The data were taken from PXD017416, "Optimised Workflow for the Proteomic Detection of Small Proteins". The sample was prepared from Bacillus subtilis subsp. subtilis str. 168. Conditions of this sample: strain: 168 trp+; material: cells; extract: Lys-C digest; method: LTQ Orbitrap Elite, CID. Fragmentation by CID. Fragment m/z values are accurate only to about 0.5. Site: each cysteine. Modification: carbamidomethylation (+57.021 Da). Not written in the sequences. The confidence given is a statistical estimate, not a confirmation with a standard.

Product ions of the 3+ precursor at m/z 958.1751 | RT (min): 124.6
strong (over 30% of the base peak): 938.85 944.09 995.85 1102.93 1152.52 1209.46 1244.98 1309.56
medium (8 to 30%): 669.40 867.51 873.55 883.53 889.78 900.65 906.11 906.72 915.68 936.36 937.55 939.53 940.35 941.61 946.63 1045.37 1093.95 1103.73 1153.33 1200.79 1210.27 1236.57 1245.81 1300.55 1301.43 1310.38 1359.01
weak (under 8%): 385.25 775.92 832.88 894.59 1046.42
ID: [+43.0058]-LVEANVDVIVIDTAHGHSQGVLNTVTK [35%]; else something unlisted [65%]
Interpreted peaks:
* 832.88 = y16++
* 889.78 = y17++
* 938.85 = y18++
* 995.85 = y19++
* 1045.37 = y20++
* 1102.93 = y21++
* 1152.52 = y22++
* 1209.46 = y23++
* 1244.98 = y24++
* 1309.56 = y25++
* 1359.01 = y26++
* 385.25 = b3
* 669.40 = b6
* 883.53 = b8
* 941.61 = y9-H2O